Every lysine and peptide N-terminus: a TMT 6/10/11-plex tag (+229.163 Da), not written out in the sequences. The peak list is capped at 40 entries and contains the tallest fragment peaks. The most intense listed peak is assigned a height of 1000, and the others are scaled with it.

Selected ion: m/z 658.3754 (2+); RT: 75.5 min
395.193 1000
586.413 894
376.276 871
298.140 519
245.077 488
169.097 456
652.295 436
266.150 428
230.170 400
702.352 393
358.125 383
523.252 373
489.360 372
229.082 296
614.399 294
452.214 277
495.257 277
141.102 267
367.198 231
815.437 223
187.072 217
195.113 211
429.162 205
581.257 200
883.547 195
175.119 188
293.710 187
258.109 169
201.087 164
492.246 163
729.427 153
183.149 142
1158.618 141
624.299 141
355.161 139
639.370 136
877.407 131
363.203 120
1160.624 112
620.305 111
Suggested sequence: LEDDLLNVR - 0.90
Modified residues: only the fixed ones
Calculated mass: 1314.7346 Da
Cleavages seen: 4 of 8
Measured neutral mass: 1314.736 Da
Order not fixed by the main ion series: L1-D3, L6-V8
Ions assigned: 175.119: y1 | 614.399: y5 | 729.427: y6 | 702.352: b4 | 815.437: b5 | 230.170: whole tag

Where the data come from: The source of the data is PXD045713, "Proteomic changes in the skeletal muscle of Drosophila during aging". Taxonomy: Drosophila melanogaster. Digestion of the proteins employed trypsin. The instrument was Orbitrap Fusion, and the fragmentation method was HCD.